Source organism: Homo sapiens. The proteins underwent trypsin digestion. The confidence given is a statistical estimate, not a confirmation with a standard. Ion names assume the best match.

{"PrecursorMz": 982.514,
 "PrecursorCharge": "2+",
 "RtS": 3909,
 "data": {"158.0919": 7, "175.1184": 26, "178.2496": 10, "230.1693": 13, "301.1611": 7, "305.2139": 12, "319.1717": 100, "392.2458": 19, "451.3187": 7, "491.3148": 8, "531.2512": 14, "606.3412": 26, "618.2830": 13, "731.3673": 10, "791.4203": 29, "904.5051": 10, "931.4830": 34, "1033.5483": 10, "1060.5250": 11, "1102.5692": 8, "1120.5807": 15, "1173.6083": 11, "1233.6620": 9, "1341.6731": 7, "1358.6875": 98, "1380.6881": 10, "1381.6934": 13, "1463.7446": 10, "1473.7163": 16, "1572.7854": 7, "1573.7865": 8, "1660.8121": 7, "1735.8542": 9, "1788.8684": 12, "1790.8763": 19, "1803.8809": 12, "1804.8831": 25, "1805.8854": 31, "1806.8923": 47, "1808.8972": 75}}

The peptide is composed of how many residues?
Number of residues: 16.

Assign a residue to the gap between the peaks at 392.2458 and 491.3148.
Difference 99.0690, in line with valine (V) (residue mass 99.0684).

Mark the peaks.
y1-NH3: 158.0919
y1: 175.1184
y3-H2O: 301.1611
intact tag: 305.2139
y3: 319.1717
b1: 392.2458
b2: 491.3148
y5: 531.2512
b3: 606.3412
y6: 618.2830
y7: 731.3673
b5: 791.4203
b6: 904.5051
y9: 931.4830
b7: 1033.5483
y10: 1060.5250
b8-H2O: 1102.5692
b8: 1120.5807
y11: 1173.6083
b9: 1233.6620
y13-NH3: 1341.6731
y13: 1358.6875
y14: 1473.7163
y15: 1572.7854
y15 13C: 1573.7865

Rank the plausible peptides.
{"[TMTpro]-SVN[Deamidated]GQIESLISPDGSR": "99%"}

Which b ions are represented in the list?
b1, b2, b3, b5, b6, b7, b8 and b9.

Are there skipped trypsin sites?
It has none.

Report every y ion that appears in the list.
y1, y3, y5, y6, y7, y9, y10, y11, y13, y14 and y15.